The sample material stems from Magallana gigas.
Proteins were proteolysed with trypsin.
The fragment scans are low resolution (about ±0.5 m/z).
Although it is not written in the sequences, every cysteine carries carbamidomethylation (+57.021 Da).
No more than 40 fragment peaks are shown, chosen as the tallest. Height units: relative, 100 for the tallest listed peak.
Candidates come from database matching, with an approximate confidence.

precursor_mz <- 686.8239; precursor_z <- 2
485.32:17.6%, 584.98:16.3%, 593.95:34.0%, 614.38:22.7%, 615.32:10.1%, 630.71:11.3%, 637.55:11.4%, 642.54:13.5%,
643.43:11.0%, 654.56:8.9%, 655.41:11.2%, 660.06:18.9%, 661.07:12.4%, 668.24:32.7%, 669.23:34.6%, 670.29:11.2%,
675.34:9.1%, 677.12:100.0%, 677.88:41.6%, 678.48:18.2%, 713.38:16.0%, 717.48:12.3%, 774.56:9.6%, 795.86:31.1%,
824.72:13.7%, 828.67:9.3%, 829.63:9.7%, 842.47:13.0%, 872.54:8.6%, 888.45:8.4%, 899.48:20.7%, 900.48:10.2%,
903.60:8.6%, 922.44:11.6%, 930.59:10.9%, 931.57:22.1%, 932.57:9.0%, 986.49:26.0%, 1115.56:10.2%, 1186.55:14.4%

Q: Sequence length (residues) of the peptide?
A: The peptide is 12 residues long.

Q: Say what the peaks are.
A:
| m/z | ion |
|---|---|
| 485.32 | y3 |
| 593.95 | y10^2 |
| 614.38 | y4 |
| 615.32 | y4 iso1 |
| 713.38 | y5 |
| 842.47 | y6 |
| 888.45 | b9 |
| 899.48 | y7 |
| 900.48 | y7 iso1 |
| 986.49 | y8 |
| 1115.56 | y9 |
| 1186.55 | y10 |

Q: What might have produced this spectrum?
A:
1. SVAESGEVEFYR (0.99)

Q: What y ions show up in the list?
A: y3, y4, y5, y6, y7, y8, y9 and y10.